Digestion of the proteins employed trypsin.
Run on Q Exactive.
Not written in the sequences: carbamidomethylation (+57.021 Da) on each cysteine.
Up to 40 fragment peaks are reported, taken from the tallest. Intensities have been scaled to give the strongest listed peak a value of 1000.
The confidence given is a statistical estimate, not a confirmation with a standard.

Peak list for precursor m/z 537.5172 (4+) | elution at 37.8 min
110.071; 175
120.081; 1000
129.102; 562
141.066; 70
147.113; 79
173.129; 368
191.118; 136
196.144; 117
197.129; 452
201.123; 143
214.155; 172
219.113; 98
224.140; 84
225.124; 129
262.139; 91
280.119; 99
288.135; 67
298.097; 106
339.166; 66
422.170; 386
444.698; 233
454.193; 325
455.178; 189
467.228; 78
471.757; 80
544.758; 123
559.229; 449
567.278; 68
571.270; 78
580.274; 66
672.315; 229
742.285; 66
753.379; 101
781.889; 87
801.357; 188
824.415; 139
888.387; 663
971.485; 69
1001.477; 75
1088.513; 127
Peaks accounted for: imm(H) = 110.071 | imm(F) = 120.081 | y(1)-H2O = 129.102 | y(1) = 147.113 | int(SL-CO) = 173.129 | int(AF-CO) = 191.118 | int(SL) = 201.123 | a(2) = 214.155 | int(AF) = 219.113 | b(2)-H2O = 224.140 | b(2)-NH3 = 225.124 | y(2) = 262.139 | y(4)²⁺ = 280.119 | int(HC) = 298.097 | b(3)-H2O = 339.166 | y(3) = 422.170 | y(7)²⁺ = 444.698 | b(4)-H2O = 454.193 | b(4)-NH3 = 455.178 | int(SELH) = 467.228 | y(9)²⁺ = 544.758 | y(4) = 559.229 | b(5)-H2O = 567.278 | y(10)-H2O²⁺ = 571.270 | y(10)²⁺ = 580.274 | y(5) = 672.315 | b(7)-NH3 = 753.379 | y(14)²⁺ = 781.889 | y(6) = 801.357 | b(8)-NH3 = 824.415 | y(7) = 888.387 | b(9)-NH3 = 971.485 | y(8) = 1001.477 | y(9) = 1088.513
Sequence: QLDDLKGAFASLSELHCDK (prob. 0.99)
PTMs: only the fixed ones | Elemental formula: C92H147N25O32S | Calculated mass: 2146.0365 Da | Precursor mass error: +1.5 ppm | Backbone bonds with an ion: 11 of 18 | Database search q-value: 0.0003 | From protein: Hemoglobin fetal subunit beta (P02081) | Neutral mass: 2146.040 Da | Order taken from the database: Q1-L5, K6-F9